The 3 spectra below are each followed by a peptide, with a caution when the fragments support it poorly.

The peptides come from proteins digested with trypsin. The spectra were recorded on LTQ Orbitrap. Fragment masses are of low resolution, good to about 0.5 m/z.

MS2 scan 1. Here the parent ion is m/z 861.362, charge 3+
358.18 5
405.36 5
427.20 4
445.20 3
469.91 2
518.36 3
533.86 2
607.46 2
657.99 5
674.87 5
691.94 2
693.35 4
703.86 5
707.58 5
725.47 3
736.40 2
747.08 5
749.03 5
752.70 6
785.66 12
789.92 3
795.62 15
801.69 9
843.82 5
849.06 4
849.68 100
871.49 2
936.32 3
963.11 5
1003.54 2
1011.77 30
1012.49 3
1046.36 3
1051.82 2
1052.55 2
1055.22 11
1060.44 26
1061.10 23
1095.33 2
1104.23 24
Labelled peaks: none
Peptide call: unknown

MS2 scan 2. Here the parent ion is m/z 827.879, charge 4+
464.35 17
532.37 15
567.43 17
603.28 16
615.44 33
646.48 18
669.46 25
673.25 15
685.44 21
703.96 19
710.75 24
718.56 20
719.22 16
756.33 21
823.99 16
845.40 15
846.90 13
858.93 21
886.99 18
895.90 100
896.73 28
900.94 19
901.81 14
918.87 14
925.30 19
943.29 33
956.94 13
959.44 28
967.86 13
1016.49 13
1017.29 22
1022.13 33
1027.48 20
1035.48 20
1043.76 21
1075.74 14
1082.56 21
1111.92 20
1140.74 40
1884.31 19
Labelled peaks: none
Peptide call: no reliable match

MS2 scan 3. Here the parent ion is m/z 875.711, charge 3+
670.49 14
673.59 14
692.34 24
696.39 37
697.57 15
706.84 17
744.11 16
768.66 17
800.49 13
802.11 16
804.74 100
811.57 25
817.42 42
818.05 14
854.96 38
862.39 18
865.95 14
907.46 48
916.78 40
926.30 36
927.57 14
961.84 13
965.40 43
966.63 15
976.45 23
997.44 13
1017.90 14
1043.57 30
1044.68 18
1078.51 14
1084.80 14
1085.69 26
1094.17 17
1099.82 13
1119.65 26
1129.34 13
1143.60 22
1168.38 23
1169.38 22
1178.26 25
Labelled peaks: none
Peptide call: no confident match